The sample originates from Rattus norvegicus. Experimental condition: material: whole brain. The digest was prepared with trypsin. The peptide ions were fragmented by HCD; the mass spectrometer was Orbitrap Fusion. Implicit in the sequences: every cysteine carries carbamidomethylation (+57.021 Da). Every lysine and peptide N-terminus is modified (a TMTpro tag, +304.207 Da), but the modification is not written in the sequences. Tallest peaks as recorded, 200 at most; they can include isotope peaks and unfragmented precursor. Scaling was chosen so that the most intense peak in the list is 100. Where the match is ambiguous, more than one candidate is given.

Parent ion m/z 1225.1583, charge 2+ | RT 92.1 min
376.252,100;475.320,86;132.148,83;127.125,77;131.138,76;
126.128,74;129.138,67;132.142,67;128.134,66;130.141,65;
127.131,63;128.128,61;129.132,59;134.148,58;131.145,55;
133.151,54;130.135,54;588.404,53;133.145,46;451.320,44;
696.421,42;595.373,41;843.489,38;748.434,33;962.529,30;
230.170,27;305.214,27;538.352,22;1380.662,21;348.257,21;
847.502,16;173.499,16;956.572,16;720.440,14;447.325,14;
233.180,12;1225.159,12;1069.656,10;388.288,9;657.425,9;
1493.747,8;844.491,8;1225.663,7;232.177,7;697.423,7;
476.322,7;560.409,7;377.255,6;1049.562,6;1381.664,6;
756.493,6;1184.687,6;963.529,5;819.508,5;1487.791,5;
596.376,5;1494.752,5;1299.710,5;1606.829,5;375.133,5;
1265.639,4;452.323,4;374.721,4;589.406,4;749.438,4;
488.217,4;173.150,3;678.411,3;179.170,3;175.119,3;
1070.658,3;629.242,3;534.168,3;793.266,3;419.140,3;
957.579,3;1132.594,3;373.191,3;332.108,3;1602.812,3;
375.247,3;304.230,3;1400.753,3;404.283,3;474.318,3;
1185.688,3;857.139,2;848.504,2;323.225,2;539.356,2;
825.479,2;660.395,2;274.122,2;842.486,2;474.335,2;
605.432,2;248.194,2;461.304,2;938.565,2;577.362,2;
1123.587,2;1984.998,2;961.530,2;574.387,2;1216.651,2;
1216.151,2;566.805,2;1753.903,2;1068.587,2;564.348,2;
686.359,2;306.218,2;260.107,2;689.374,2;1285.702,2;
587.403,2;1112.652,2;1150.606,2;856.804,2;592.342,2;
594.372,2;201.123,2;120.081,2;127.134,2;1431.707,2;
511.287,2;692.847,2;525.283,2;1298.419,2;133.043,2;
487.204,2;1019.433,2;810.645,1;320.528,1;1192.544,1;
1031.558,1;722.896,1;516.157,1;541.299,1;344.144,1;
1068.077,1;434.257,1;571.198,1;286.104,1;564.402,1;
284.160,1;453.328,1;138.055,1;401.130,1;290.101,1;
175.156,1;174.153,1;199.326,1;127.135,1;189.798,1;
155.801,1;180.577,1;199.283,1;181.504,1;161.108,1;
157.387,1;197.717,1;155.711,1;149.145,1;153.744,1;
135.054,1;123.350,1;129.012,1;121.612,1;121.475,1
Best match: AVLCVDSTDDLLFTGSK
P(correct): 99%
Modifications: only the fixed ones
Molecular formula: C95[13C]14H179N21[15N]4O35S
Calculated mass: 2448.3067 Da
Mass error: -1.9 ppm
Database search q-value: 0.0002
Source protein: Kinesin-like protein KIF21A (Kif21a, D3ZCG2)
Taxon: Rattus norvegicus
Residues the ladder does not order: none
Peak identities:
376.252	b1
475.320	b2
132.148	tag reporter
127.125	tag reporter
131.138	tag reporter
126.128	tag reporter
129.138	tag reporter
132.142	tag reporter
128.134	tag reporter
130.141	tag reporter
127.131	tag reporter
128.128	tag reporter
129.132	tag reporter
134.148	tag reporter
131.145	tag reporter
133.151	tag reporter
130.135	tag reporter
588.404	b3
133.145	tag reporter
451.320	y1
696.421	y4
595.373	y3
843.489	y5
748.434	b4
962.529	b6
305.214	whole tag
538.352	y2
1380.662	b10
348.257	a1
847.502	b5
956.572	y6
720.440	a4
447.325	a2
1225.159	parent(2+)
1069.656	y7
1493.747	b11
844.491	y5 13C
1225.663	parent(2+) 13C
697.423	y4 13C
476.322	b2 13C
560.409	a3
377.255	b1 13C
1049.562	b7
1381.664	b10 13C
1184.687	y8
963.529	b6 13C
819.508	a5
1487.791	y11
596.376	y3 13C
1494.752	b11 13C
1299.710	y9
1606.829	b12
375.133	int(CVD)
1265.639	b9
452.323	y1 13C
589.406	b3 13C
749.438	b4 13C
488.217	int(LCVD)
678.411	y4-H2O
1070.658	y7 13C
419.140	int(DSTD)
957.579	y6 13C
1132.594	b8-H2O
373.191	int(VLC)
332.108	int(TDD)
1602.812	y12
1400.753	y10
1185.688	y8 13C
848.504	b5 13C
539.356	y2 13C
825.479	y5-H2O
274.122	int(LC)
938.565	y6-H2O
577.362	y3-H2O
1216.651	parent-H2O(2+) 13C
1216.151	parent-H2O(2+)
1753.903	b13
306.218	whole tag 13C
260.107	int(CV)
1150.606	b8
120.081	immonium F
127.134	tag reporter
133.043	immonium C(cam)
1031.558	b7-H2O
344.144	int(DDL)
453.328	y1 13C2
127.135	tag reporter